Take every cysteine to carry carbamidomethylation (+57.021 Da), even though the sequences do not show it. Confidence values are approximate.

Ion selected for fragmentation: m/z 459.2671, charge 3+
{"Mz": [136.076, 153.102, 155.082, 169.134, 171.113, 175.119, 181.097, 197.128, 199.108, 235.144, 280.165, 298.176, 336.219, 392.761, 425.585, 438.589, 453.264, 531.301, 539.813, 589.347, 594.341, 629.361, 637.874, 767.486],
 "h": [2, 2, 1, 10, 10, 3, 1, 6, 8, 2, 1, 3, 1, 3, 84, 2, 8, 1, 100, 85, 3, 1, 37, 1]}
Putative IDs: {"TPVYMLNRIIR": "99%"}
Modified residues: none; Monoisotopic mass: 1374.7806 Da; Precursor neutral mass: 1374.779 Da
Peaks accounted for:
136.076 → Imm-Y
169.134 → internal PV-28
171.113 → a2
175.119 → y1
181.097 → b2-18
197.128 → internal PV
199.108 → b2
280.165 → b3-18
298.176 → b3
336.219 → y5^2
392.761 → y6^2
425.585 → y10^3
453.264 → precursor-18^3
531.301 → y8-17^2
539.813 → y8^2
589.347 → y9^2
629.361 → y10-17^2
637.874 → y10^2
767.486 → y6-17

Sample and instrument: Conditions of this sample: run type: standard. Precursors were fragmented using HCD. Material: synthetic peptides.